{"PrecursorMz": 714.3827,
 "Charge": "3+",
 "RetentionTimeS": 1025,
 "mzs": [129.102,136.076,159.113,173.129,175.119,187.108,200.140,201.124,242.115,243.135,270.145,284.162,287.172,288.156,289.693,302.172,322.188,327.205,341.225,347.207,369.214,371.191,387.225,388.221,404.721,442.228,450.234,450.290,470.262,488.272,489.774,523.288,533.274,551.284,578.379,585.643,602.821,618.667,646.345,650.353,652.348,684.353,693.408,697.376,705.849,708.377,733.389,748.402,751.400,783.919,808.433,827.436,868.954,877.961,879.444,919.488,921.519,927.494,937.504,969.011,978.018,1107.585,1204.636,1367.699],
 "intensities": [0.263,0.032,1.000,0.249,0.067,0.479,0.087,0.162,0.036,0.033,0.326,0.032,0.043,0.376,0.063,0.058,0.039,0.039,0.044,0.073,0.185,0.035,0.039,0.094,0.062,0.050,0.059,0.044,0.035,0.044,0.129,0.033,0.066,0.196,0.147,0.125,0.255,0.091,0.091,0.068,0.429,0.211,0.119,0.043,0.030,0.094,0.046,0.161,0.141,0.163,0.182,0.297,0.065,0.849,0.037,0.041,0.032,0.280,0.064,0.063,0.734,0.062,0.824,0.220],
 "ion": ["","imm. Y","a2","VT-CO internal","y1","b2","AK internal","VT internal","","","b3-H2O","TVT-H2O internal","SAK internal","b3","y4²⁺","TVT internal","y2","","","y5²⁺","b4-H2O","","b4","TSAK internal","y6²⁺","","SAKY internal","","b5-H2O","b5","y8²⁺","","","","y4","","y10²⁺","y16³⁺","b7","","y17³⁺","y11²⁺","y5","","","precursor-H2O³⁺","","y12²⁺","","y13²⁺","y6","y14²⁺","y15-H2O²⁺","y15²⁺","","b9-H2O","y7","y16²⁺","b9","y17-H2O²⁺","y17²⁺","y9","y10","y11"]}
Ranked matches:
  SVTVTSAKYPEGIDDKKFR: 99%
Theoretical neutral mass: 2140.1164 Da; Precursor error: +4.6 ppm; Matched intensity: 87%; Bonds covered: 16 of 18; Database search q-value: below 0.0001; Protein match: Aspartate aminotransferase (aspC, Q6M080); Order taken from the database: S1-V2

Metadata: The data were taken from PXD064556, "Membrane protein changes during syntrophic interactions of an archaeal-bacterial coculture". The study's record names Nitratidesulfovibrio vulgaris str. Hildenborough and Methanococcus maripaludis S2. Experimental condition: treatment: monoculture; material: whole cells; medium: CCMA medium, anaerobic, 37 °C; time: stationary phase. The protein sample was treated with trypsin for digestion. Peptides were fragmented with HCD and the spectra were recorded on Orbitrap Exploris 480.